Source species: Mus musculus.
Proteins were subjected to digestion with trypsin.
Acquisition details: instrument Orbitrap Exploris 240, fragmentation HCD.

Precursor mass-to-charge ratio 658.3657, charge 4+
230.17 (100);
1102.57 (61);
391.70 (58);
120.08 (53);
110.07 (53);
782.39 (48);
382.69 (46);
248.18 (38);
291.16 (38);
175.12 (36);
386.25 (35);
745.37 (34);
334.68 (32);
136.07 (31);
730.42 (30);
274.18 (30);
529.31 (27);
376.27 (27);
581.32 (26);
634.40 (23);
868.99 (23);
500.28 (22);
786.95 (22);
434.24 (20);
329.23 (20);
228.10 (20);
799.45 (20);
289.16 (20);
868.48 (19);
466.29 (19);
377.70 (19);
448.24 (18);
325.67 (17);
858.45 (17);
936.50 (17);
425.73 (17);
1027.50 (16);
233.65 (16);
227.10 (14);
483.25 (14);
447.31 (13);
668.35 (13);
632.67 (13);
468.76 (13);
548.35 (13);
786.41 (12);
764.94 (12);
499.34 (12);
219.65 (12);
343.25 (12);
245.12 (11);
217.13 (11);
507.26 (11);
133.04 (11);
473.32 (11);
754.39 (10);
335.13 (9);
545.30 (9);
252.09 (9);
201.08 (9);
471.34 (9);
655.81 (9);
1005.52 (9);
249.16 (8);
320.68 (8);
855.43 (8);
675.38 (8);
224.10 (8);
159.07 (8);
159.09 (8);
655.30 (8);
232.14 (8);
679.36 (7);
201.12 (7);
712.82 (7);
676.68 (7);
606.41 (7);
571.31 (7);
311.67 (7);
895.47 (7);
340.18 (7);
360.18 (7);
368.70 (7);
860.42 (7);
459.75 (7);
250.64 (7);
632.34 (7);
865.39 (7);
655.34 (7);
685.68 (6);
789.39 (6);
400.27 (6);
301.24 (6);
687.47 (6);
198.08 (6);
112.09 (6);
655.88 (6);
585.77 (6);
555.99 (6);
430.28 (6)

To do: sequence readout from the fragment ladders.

Since the precursor at m/z 658.3657 has charge 4+, its neutral mass is 2629.434 Da.

The y series is read from the C-terminus and starts from water plus a proton (19.018):
y1 175.12: +156.10 = R
y2 274.18: +99.06 = V
y4 500.28: +226.10 = a gap consistent with E + P
y5 571.31: +71.03 = A
y7 745.37: +174.06 = a gap consistent with S + S
y8 858.45: +113.08 = L/I
y9 1005.52: +147.07 = F
y10 1102.57: +97.05 = P
The gap from the last y ion to the whole peptide (MH+) is 1527.87, which corresponds to a stretch that the mass alone does not identify

b series, read from the N-terminus, beginning at a proton (1.007):
b1 329.23: +328.22 = V with the terminal +229.16
b2 466.29: +137.06 = H
b3 581.32: +115.03 = D
b4 668.35: +87.03 = S
b5 782.39: +114.04 = N
b6 895.47: +113.08 = L/I

Across the two ladders, b 895.47 to the complement of y 1102.57: 633.41 = a stretch that the mass alone does not identify

Reading, N- to C-terminus: [TMT6plex]-VHDSNL[633.41]PFL[174.06]A[226.10]VR (unresolved stretches are given as masses). Read L as L or I.

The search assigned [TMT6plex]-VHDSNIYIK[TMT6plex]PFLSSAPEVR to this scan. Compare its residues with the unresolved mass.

YIK[TMT6plex] weighs 633.405, for the gap of 633.41.
SS weighs 174.064, for the gap of 174.06.
PE weighs 226.095, for the gap of 226.10.
Total: 2629.463 Da calculated, 2629.434 Da from the precursor.

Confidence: very strong, 99%
Identified fragments: 110.07 imm H; 112.09 imm R-NH3; 120.08 imm F; 136.07 imm Y; 159.07 int. SA; 175.12 y1; 201.12 int. LS; 217.13 int. PF-CO; 227.10 int. PE; 230.17 cleaved tag; 233.65 b2²⁺; 245.12 int. PF; 250.64 y4²⁺; 274.18 y2; 291.16 b3²⁺; 301.24 a1; 325.67 b4-H2O²⁺; 329.23 b1; 334.68 b4²⁺; 382.69 b5-H2O²⁺; 391.70 b5²⁺; 448.24 b6²⁺; 466.29 b2; 471.34 int. IK[TMT6plex]; 483.25 y4-NH3; 500.28 y4; 571.31 y5; 581.32 b3; 634.40 int. YIK[TMT6plex]; 668.35 b4; 730.42 y11²⁺; 745.37 y7; 754.39 a5; 764.94 b9²⁺; 782.39 b5; 786.95 y12²⁺; 858.45 y8; 868.48 y13²⁺; 868.99 y13²⁺+i; 895.47 b6; 1005.52 y9; 1102.57 y10